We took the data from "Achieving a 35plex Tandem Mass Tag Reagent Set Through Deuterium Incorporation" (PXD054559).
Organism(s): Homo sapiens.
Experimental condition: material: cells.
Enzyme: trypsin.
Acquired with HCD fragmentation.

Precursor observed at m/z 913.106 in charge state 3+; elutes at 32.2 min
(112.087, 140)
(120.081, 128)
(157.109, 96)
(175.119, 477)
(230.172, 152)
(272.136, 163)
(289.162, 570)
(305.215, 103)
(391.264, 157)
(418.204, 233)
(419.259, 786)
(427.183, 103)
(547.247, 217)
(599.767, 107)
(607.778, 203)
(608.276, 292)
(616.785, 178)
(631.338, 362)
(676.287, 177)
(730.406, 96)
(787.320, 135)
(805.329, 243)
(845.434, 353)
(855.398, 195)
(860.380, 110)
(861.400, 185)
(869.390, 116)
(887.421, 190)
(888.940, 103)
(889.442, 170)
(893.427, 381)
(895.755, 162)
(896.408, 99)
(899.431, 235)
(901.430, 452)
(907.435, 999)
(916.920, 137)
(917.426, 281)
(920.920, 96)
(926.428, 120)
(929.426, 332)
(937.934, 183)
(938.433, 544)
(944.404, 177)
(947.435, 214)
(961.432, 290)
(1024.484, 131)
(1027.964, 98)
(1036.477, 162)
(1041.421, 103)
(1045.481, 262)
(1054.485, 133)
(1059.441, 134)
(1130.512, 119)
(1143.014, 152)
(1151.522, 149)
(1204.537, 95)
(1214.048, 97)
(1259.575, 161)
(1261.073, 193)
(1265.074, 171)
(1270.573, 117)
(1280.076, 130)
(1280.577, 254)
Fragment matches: 907.435 (prec-NH3^3); 419.259 (b1); 289.162 (y2); 938.433 (y15-NH3^2); 175.119 (y1); 631.338 (b3); 845.434 (b5); 608.276 (y9-NH3^2); 961.432 (y7); 1045.481 (y17-NH3^2); 805.329 (y6); 418.204 (y3); 547.247 (y4); 607.778 (y9-H2O^2); 937.934 (y15-H2O^2); 616.785 (y9^2); 944.404 (y7-NH3); 676.287 (y5); 889.442 (b13^2 13C); 272.136 (y2-NH3); 391.264 (a1); 1151.522 (y19-NH3^2); 112.087 (Imm-R-NH3); 787.320 (y6-H2O); 1059.441 (y8-NH3); 120.081 (Imm-F); 305.215 (intact tag); 427.183 (int. PDVD); 888.940 (b13^2); 896.408 (y14^2); 730.406 (b4); 157.109 (y1-H2O)
Match: (tmtpro)-NPDVDTSFLPDRDREEEENR - 99%
Formula: C107[13C]7H178N32[15N]2O44; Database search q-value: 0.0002; Measured neutral mass: 2736.296 Da